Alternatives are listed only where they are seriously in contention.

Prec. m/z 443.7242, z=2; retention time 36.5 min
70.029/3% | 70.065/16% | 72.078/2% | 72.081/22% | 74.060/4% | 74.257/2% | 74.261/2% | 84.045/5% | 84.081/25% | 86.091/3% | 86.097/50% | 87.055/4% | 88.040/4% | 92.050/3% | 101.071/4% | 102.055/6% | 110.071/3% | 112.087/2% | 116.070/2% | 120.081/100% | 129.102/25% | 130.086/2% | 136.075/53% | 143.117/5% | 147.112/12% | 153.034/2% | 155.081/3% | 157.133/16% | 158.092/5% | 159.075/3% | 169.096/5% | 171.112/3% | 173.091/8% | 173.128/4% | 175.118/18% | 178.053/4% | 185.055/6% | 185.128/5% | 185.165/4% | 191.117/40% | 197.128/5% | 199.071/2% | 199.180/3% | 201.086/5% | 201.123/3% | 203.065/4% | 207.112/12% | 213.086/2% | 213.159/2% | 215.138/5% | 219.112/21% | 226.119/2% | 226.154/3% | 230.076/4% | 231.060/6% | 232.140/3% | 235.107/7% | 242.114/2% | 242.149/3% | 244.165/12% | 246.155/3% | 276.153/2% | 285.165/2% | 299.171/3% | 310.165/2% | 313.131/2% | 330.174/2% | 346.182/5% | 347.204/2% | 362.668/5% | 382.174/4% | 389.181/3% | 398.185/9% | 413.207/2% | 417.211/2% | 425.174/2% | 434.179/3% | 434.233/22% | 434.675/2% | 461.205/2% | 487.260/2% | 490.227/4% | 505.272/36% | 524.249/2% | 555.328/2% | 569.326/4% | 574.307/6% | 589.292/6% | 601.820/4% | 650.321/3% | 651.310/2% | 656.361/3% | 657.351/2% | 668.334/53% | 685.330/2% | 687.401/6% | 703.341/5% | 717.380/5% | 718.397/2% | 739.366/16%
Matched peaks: 74.060: immonium T, 112.087: immonium R-NH3, 120.081: immonium F, 136.075: immonium Y, 155.081: TA-H2O internal, 158.092: y1-NH3, 159.075: AS internal, 173.091: TA internal, 175.118: y1, 191.117: a2, 207.112: AY-CO internal, 219.112: b2, 235.107: AY internal, 246.155: y2, 330.174: y3-NH3, 347.204: y3, 382.174: b3, 417.211: y4-NH3, 434.233: y4, 487.260: y5-H2O, 505.272: y5, 650.321: y6-H2O, 651.310: y6-NH3, 668.334: y6, 739.366: y7
Possible sequences:
* FAYASTAR, high, 99%
Mods: none
Calculated mass: 885.4345 Da
Precursor error: -0.7 ppm
Backbone bonds with an ion: 7 of 7
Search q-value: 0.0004

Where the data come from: Cleaved with trypsin. Acquisition details: instrument Q Exactive, fragmentation HCD.